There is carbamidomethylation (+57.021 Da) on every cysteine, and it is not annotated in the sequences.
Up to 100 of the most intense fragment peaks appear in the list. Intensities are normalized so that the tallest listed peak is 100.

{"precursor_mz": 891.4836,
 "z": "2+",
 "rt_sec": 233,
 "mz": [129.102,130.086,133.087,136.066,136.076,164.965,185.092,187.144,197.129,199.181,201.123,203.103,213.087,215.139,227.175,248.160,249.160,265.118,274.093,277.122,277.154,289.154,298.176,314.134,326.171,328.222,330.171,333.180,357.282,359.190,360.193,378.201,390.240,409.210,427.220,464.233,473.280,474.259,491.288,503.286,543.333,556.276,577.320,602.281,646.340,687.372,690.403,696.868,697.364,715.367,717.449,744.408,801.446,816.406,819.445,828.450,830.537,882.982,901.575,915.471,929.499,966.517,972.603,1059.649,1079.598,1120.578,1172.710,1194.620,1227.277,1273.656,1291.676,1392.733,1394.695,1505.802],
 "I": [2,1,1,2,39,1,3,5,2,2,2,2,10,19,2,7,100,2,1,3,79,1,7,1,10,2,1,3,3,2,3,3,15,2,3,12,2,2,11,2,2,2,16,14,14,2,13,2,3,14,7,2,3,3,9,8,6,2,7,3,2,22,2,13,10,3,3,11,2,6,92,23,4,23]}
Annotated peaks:
  248.160 y2 +TK
  464.233 y4 +SE
  577.320 y5 +L
  690.403 y6 +I
  819.445 y7 +E
  966.517 y8 +F
  1079.598 y9 +I
  1194.620 y10 +D
  1291.676 y11 +P
  646.340 y11++
  1392.733 y12 +T
  696.868 y12++
  1505.802 y13 +L
  277.154 b2 +YI
  390.240 b3 +L
  491.288 b4 +T
  129.102 y1-H2O
  130.086 y1-NH3
  359.190 y3-H2O
  801.446 y7-H2O
  1273.656 y11-H2O
  744.408 y13-H2O++
  473.280 b4-H2O
  249.160 a2
  882.982 parent-NH3++
  185.092 int(PD-CO)
  187.144 int(LT-CO)
  197.129 int(LT-H2O)
  199.181 int(IL-CO)
  201.123 int(LS)
  213.087 int(PD)
  215.139 int(LT)
  227.175 int(IL)
  314.134 int(TPD)
  326.171 int(PDI)
  328.222 int(ILT)
  427.220 int(LTPD)
  503.286 int(IFEI)
  602.281 int(PDIFE)
  715.367 int(PDIFEI)
  136.076 Imm-Y
  697.364 y12++ M+1
Peptide candidates:
  YILTPDIFEILSETK (confidence 99%)
Mods: none | Formula: C84H132N16O26 | Calculated monoisotopic mass: 1780.9499 Da | Mass error: +1.6 ppm | Explained intensity: 85% | Bond coverage: 11 of 14 | Order taken from the database: Y1-I2, S12-E13, T14-K15

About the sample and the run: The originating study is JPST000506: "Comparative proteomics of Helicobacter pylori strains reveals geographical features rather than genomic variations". Conditions of this sample: organism: Helicobacter pylori. Digested with trypsin.